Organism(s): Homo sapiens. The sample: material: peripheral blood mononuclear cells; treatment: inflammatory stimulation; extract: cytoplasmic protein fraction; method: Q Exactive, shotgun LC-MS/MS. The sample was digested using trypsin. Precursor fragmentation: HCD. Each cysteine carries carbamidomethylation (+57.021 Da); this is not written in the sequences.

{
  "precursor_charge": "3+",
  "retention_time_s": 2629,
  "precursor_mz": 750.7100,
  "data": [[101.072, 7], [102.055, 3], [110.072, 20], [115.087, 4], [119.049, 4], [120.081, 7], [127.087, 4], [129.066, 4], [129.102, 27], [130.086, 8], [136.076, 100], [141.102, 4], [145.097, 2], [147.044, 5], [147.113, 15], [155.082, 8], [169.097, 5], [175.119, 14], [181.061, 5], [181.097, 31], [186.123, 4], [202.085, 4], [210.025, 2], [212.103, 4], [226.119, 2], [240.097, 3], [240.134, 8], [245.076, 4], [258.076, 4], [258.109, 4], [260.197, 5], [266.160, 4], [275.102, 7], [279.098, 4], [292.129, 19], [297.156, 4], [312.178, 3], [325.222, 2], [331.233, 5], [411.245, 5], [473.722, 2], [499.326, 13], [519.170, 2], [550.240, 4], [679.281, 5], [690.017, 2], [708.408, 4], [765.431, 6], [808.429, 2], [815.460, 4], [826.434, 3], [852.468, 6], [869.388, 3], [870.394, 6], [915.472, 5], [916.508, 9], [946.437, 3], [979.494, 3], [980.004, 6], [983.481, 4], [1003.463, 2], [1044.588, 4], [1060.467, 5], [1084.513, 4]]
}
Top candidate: YQEGGVESAFHKTSTGAPAAIK picked at isotope +1
Match probability: 0.90
Also possible: none found
Mods: none
Calculated mass: 2248.1124 Da
Matched intensity: 63%
Bonds covered: 9 of 21
From protein: Macrophage-capping protein (CAPG, P40121)
Position in protein: 116-137
Protein's organism: Homo sapiens
Observed mass: 2249.108 Da (M+1 peak)
Order not shown by the fragments: Y1-Q2, E3-V6, E7-H11, S14-A17, P18-A19
Fragment annotation: 101.07 [Q immonium] | 102.06 [E immonium] | 110.07 [H immonium] | 120.08 [F immonium] | 129.07 [int(GA)] | 129.10 [y1-H2O] | 130.09 [y1-NH3] | 136.08 [Y immonium] | 141.10 [int(AP-CO)] | 147.11 [y1] | 169.10 [int(AP)] | 226.12 [int(GAP)] | 240.10 [int(QE-H2O)] | 240.13 [int(APA)] | 258.11 [int(QE)] | 260.20 [y2] | 266.16 [int(HK)] | 275.10 [b2-NH3] | 292.13 [b2] | 297.16 [int(GAPA)] | 331.23 [y3] | 499.33 [y5] | 808.43 [y16²⁺] | 815.46 [y9] | 916.51 [y10] | 979.49 [y20²⁺] | 980.00 [y20²⁺ iso1] | 1044.59 [y11]